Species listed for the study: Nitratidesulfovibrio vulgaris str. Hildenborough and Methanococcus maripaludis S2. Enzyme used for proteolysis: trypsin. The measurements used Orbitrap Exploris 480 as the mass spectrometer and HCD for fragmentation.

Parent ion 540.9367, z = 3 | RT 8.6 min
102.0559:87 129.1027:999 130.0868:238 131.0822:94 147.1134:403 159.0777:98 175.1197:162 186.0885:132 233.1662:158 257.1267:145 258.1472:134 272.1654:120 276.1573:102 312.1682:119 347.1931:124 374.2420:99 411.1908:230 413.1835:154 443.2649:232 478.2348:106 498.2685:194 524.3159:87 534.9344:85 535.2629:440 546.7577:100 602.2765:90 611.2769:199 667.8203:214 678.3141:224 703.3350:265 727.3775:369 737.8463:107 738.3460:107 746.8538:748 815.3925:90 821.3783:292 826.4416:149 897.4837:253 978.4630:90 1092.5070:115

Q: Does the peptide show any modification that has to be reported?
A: None to report.

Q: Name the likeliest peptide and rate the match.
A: KSALENGDKAEMAEK
Confidence in the match: 0.99

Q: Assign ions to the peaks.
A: y1-H2O = 129.1027; y14++ = 746.8538; prec-NH3+++ = 535.2629; y1 = 147.1134; y13++ = 703.3350; y1-NH3 = 130.0868; y6 = 678.3141; y12++ = 667.8203; y11++ = 611.2769; y2-H2O = 258.1472; y3 = 347.1931; y10 = 1092.5070; y14-NH3++ = 738.3460; b14++ = 737.8463; y4 = 478.2348; y2 = 276.1573; y10++ = 546.7577; SA internal = 159.0777; SA-CO internal = 131.0822; b8 = 815.3925; y9 = 978.4630; y11-H2O++ = 602.2765; imm E = 102.0559; prec-H2O+++ = 534.9344

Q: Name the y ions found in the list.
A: y1, y2, y3, y4, y6, y9, y10, y11, y12, y13 and y14.

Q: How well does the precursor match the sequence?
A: Calculated m/z: 540.9348; error: +3.6 ppm.